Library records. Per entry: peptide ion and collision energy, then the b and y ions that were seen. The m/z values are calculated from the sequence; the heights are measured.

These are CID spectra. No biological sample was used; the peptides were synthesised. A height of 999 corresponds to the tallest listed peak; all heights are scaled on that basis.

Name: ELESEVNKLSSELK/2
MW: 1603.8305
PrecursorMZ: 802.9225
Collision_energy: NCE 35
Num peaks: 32
243.134 70 b2
260.197 330 y2
372.177 80 b3
389.239 50 y3
459.209 60 b4
465.232 20 b8 2+
476.271 210 y4
509.301 60 y9 2+
521.774 20 b9 2+
563.304 589 y5
565.290 40 b10 2+
573.822 50 y10 2+
588.251 70 b5
608.806 70 b11 2+
617.338 669 y11 2+
673.328 130 b12 2+
676.388 539 y6
681.859 549 y12 2+
687.320 100 b6
729.870 50 b13 2+
738.401 430 y13 2+
918.525 999 y8
929.457 70 b8
1017.594 739 y9
1042.542 260 b9
1129.573 170 b10
1146.636 270 y10
1216.606 150 b11
1233.668 609 y11
1345.648 500 b12
1362.711 230 y12
1458.732 180 b13

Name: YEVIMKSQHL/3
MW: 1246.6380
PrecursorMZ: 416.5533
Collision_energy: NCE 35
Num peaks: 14
132.102 30 y1
269.161 20 y2
293.113 210 b2
306.677 10 y5 2+
372.197 80 y6 2+
392.182 30 b3
428.739 90 y7 2+
478.273 999 y8 2+
484.251 50 y4
505.266 10 b4
542.795 180 y9 2+
558.779 80 b9 2+
612.346 40 y5
743.387 40 y6

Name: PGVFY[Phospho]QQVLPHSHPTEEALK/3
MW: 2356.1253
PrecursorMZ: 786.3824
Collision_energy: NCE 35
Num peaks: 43
254.150 40 b3
260.197 40 y2
295.163 40 y5 2+
331.234 70 y3
345.687 10 y6 2+
394.213 10 y7 2+
401.218 50 b4
460.277 100 y4
462.743 20 y8 2+
506.259 40 y9 2+
574.788 300 y10 2+
589.319 30 y5
623.315 999 y11 2+
644.248 150 b5
673.818 130 b11 2+
679.857 599 y12 2+
690.367 60 y6
717.334 80 b12 2+
729.391 210 y13 2+
772.307 270 b6
793.420 20 y14 2+
834.390 30 b14 2+
857.450 90 y15 2+
884.914 50 b15 2+
900.365 200 b7
924.479 180 y8
949.435 90 b16 2+
978.964 240 y16 2+
999.434 440 b8
1011.511 250 y9
1013.957 120 b17 2+
1049.475 300 b18 2+
1052.499 849 y17 2+
1102.033 130 y18 2+
1106.017 280 b19 2+
1112.518 410 b9
1130.544 190 y19 2+
1148.569 50 y10
1209.570 20 b10
1245.622 290 y11
1346.629 50 b11
1358.706 50 y12
1457.775 10 y13

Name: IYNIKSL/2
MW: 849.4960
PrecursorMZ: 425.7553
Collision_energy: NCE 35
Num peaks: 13
132.102 40 y1
219.134 70 y2
277.155 370 b2
347.229 90 y3
360.208 50 b6 2+
369.213 50 y6 2+
391.198 80 b3
460.313 100 y4
504.282 70 b4
574.356 999 y5
632.377 40 b5
719.409 70 b6
737.419 160 y6

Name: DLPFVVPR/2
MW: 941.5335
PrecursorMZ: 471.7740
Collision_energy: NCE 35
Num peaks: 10
229.118 40 b2
272.172 20 y2
326.171 10 b3
357.719 999 y6 2+
371.240 60 y3
414.261 10 y7 2+
572.308 50 b5
617.377 20 y5
671.376 20 b6
714.430 100 y6

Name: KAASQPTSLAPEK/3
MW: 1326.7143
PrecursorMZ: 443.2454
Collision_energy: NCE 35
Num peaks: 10
342.687 999 b7 2+
358.208 100 b4
373.208 300 y3
386.203 100 b8 2+
421.735 999 y8 2+
478.264 300 b10 2+
486.267 500 b5
557.329 300 y5
591.312 999 b12 2+
644.361 899 y6

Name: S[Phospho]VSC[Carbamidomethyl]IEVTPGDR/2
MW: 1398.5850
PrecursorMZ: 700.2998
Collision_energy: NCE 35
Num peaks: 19
267.074 40 b2
290.146 10 y2
354.106 40 b3
444.220 999 y4
514.137 20 b4
523.750 20 y9 2+
545.268 929 y5
567.266 160 y10 2+
616.801 20 y11 2+
627.221 80 b5
644.336 240 y6
756.263 40 b6
773.379 370 y7
855.332 110 b7
886.463 110 y8
956.379 90 b8
1046.494 70 y9
1133.526 90 y10
1225.481 10 b11

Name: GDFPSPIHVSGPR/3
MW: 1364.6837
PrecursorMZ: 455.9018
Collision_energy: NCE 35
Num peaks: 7
320.124 120 b3
417.177 20 b4
431.748 60 y8 2+
475.740 180 b9 2+
515.294 30 y5
523.791 999 y10 2+
597.325 60 y11 2+

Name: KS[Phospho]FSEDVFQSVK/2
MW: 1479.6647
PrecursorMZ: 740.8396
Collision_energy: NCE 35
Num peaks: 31
246.181 80 y2
296.101 120 b2
333.213 180 y3
354.208 30 y6 2+
387.639 30 b6 2+
437.173 30 b7 2+
443.169 170 b3
461.272 270 y4
476.243 40 y8 2+
510.707 110 b8 2+
519.759 20 y9 2+
530.201 60 b4
574.737 10 b9 2+
593.293 160 y10 2+
608.340 619 y5
618.253 210 b10 2+
659.244 270 b5
667.787 190 b11 2+
676.792 779 y11 2+
707.409 999 y6
774.271 160 b6
822.436 699 y7
873.339 220 b7
951.478 130 y8
1020.407 200 b8
1038.510 420 y9
1148.466 90 b9
1185.579 629 y10
1235.498 30 b10
1334.566 280 b11
1352.577 430 y11